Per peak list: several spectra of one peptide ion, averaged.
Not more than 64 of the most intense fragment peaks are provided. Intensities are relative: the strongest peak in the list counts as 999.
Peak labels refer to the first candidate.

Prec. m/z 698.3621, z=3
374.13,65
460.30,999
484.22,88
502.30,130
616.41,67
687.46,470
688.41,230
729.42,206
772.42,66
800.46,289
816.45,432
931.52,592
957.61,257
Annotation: y4 at 460.30 | y6 at 687.46 | y7 at 816.45 | y8 at 931.52 | b6 at 729.42 | b7 at 800.46 | a7 at 772.42 | y6 iso1 at 688.41
Suggested sequence: KQQQPL[Label:13C(6)]ASFQN[Deamidated]EVQPSTR
Probability: 0.90
Molecular formula: C83[13C]6H143N27O31
Intensity explained: 84%
Bond coverage: 6 of 17
Protein: Tryptophan biosynthesis protein TrpCF (trpC, P00909)
Position in protein: 21-38
Protein's organism: Escherichia coli

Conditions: Organism of origin: Escherichia coli. Fragmentation type: HCD. MS2 resolution: low (0.5 m/z tolerance).